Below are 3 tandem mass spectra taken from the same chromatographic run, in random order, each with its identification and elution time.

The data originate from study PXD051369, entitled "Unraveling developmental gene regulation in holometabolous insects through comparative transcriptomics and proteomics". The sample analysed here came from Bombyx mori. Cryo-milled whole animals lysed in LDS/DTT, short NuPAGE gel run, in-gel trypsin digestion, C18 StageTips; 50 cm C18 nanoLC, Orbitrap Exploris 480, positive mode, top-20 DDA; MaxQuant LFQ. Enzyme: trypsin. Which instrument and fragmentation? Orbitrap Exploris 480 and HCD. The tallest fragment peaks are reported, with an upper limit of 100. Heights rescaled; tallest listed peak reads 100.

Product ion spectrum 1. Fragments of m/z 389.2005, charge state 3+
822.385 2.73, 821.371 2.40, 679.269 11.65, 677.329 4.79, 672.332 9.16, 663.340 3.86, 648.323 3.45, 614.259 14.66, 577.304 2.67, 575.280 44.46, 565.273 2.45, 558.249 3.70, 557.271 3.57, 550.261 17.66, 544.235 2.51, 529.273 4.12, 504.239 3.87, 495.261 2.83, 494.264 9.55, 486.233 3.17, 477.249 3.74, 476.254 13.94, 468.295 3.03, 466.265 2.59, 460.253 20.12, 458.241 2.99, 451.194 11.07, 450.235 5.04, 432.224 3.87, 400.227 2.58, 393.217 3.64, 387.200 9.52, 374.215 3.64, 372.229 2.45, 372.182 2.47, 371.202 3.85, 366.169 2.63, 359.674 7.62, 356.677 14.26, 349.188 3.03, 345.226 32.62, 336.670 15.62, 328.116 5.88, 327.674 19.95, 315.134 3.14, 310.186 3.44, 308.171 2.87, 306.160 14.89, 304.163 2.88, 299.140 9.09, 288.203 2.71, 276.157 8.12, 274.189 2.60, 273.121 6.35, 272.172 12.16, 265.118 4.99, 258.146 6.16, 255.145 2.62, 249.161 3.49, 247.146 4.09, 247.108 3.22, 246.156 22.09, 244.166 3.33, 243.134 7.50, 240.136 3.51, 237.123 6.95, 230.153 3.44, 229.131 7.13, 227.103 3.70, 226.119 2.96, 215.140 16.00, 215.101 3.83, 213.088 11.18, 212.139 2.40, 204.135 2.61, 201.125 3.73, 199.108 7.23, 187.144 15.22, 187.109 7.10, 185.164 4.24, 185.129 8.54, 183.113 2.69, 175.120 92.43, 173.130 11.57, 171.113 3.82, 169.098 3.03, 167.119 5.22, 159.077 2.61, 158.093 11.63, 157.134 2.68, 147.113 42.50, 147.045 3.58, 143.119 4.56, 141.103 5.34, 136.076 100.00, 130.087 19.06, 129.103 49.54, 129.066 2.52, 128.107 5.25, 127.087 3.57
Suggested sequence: KTYTPN(deam)DVAR [firm, 99%]
Matched peaks: 175.120 [y1] | 246.156 [y2] | 345.226 [y3] | 460.253 [y4] | 575.280 [y5] | 672.332 [y6] | 336.670 [y6^2+] | 230.153 [b2] | 393.217 [b3] | 494.264 [b4] | 821.371 [b7] | 158.093 [y1-NH3] | 229.131 [y2-NH3] | 557.271 [y5-H2O] | 558.249 [y5-NH3] | 212.139 [b2-H2O] | 476.254 [b4-H2O] | 466.265 [a4] | 143.119 [internal-VA-CO] | 171.113 [internal-VA] | 199.108 [internal-TP] | 213.088 [internal-PN(deam)] | 237.123 [internal-TY-CO] | 247.108 [internal-TY-H2O] | 265.118 [internal-TY] | 328.116 [internal-PN(deam)D] | 366.169 [internal-TYT] | 136.076 [imm(Y)]
Elution time: 30.0 minutes

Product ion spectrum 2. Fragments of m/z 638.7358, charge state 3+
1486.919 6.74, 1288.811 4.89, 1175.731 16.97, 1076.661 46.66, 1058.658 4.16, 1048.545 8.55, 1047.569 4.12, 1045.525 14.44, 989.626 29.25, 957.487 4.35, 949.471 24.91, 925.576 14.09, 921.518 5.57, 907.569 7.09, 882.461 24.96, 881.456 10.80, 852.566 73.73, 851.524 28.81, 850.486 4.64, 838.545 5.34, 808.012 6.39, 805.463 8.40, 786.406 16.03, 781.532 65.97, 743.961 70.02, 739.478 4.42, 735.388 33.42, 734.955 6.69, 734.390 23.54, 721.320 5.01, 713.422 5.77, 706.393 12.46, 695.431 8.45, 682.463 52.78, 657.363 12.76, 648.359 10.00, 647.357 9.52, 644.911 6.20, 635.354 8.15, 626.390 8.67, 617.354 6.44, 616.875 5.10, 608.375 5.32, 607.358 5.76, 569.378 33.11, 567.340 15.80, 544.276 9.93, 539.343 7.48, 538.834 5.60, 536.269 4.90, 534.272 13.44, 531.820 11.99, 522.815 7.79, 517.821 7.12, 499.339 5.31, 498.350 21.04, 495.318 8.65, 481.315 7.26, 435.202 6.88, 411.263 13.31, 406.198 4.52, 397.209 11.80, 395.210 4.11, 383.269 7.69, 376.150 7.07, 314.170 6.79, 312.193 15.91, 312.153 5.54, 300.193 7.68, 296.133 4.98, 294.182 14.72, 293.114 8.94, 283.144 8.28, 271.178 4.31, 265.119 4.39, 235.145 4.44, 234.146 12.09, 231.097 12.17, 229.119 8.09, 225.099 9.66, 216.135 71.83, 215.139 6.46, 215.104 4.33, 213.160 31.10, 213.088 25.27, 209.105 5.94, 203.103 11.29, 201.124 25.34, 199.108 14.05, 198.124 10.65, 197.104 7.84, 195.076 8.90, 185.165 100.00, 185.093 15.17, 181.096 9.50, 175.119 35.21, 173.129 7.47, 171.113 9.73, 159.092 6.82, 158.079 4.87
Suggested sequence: VISKPTLVSHAVIAPILR [firm, 99%]
Matched peaks: 175.119 [y1] | 569.378 [y5] | 682.463 [y6] | 781.532 [y7] | 852.566 [y8] | 989.626 [y9] | 495.318 [y9^2+] | 1076.661 [y10] | 538.834 [y10^2+] | 1175.731 [y11] | 1288.811 [y12] | 644.911 [y12^2+] | 695.431 [y13^2+] | 1486.919 [y14] | 743.961 [y14^2+] | 808.012 [y15^2+] | 851.524 [y16^2+] | 213.160 [b2] | 300.193 [b3] | 626.390 [b6] | 739.478 [b7] | 838.545 [b8] | 925.576 [b9] | 531.820 [b10^2+] | 567.340 [b11^2+] | 616.875 [b12^2+] | 271.178 [y2-NH3] | 481.315 [y4-NH3] | 1058.658 [y10-H2O] | 734.955 [y14-H2O^2+] | 411.263 [b4-NH3] | 608.375 [b6-H2O] | 907.569 [b9-H2O] | 522.815 [b10-H2O^2+] | 185.165 [a2] | 171.113 [internal-AV] | 173.129 [internal-IS-CO] | 181.096 [internal-PT-H2O] | 197.104 [internal-SH-CO] | 198.124 [internal-SK-H2O] | 199.108 [internal-PT] | 201.124 [internal-IS] | 209.105 [internal-HA] | 215.139 [internal-TL] | 216.135 [internal-SK] | 225.099 [internal-SH] | 294.182 [internal-PTL-H2O] | 312.193 [internal-PTL] | 635.354 [internal-PTLVSH]
Elution time: 93.5 minutes

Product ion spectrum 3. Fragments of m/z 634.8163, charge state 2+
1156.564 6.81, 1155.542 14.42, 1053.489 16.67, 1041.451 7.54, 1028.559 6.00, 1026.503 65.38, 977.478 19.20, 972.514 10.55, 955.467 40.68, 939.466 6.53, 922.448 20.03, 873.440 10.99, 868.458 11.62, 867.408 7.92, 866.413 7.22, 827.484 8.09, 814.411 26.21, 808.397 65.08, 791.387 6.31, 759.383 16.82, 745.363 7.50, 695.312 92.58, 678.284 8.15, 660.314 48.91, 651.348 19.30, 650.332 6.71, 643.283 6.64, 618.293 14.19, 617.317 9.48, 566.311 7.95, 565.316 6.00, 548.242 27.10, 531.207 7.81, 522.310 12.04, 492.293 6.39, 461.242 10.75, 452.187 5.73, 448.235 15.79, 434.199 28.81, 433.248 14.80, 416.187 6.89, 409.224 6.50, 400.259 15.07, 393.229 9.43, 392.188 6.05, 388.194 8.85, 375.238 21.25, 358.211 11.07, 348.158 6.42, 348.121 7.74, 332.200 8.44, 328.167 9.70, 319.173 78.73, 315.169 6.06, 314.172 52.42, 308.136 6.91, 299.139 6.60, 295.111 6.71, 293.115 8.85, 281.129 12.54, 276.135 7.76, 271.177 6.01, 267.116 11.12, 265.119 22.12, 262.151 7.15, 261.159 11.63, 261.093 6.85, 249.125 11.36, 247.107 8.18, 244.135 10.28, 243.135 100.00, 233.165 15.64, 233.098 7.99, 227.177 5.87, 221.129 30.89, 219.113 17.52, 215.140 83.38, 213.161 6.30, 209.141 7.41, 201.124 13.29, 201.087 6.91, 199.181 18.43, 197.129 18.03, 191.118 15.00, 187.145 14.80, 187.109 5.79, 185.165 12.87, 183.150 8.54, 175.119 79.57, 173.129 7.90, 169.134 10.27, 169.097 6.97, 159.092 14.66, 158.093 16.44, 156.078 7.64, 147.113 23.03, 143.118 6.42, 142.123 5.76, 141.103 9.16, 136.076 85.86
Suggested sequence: LEAFIFNN(deam)GSR [firm, 99%]
Matched peaks: 175.119 [y1] | 262.151 [y2] | 319.173 [y3] | 434.199 [y4] | 548.242 [y5] | 695.312 [y6] | 348.158 [y6^2+] | 808.397 [y7] | 955.467 [y8] | 1026.503 [y9] | 1155.542 [y10] | 243.135 [b2] | 314.172 [b3] | 461.242 [b4] | 158.093 [y1-NH3] | 416.187 [y4-H2O] | 678.284 [y6-NH3] | 215.140 [a2] | 433.248 [a4] | 191.118 [internal-AF-CO] | 201.087 [internal-EA] | 219.113 [internal-AF] | 233.165 [internal-FI-CO] | 261.159 [internal-FI] | 332.200 [internal-AFI]
Elution time: 89.3 minutes